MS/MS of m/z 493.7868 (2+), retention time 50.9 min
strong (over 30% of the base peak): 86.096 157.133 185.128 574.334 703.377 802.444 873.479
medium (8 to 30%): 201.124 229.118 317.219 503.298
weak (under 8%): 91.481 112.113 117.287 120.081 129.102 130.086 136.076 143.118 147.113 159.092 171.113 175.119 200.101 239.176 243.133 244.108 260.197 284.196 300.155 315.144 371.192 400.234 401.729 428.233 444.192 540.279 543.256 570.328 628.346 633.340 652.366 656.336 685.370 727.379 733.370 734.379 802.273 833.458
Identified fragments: [(86.10, "imm L/I"), (802.44, "y(7)"), (157.13, "a(2)"), (185.13, "b(2)"), (703.38, "y(6)"), (873.48, "y(8)"), (574.33, "y(5)"), (317.22, "y(3)"), (503.30, "y(4)"), (201.12, "int. VE-28"), (229.12, "int. VE"), (685.37, "y(6)-18"), (147.11, "y(1)"), (143.12, "int. AV-28"), (129.10, "y(1)-18"), (300.16, "int. AVE"), (260.20, "y(2)"), (159.09, "imm W"), (315.14, "int. AWG"), (727.38, "b(7)"), (171.11, "int. AV"), (371.19, "int. AVEA"), (284.20, "b(3)"), (130.09, "y(1)-17"), (401.73, "y(7)^2"), (244.11, "int. WG")]
Match: LAVEAWGLK
Probability: 99%
Next best: nothing close
Modified residues: none
Theoretical neutral mass: 985.5597 Da
Error: -0.6 ppm
Explained intensity: 88%
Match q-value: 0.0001
Observed mass: 985.559 Da
Order not shown by the fragments: none

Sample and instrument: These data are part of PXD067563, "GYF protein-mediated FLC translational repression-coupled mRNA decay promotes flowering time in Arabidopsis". The sample was sourced from Arabidopsis thaliana. Sample conditions: material: seedlings; time: 1 week old; genotype: wild type; treatment: GFP-Trap pull-down; extract: GFP-Trap immunoprecipitate, on-bead digest. The protease here was trypsin. The spectra come from Orbitrap Eclipse, and fragmentation was by HCD.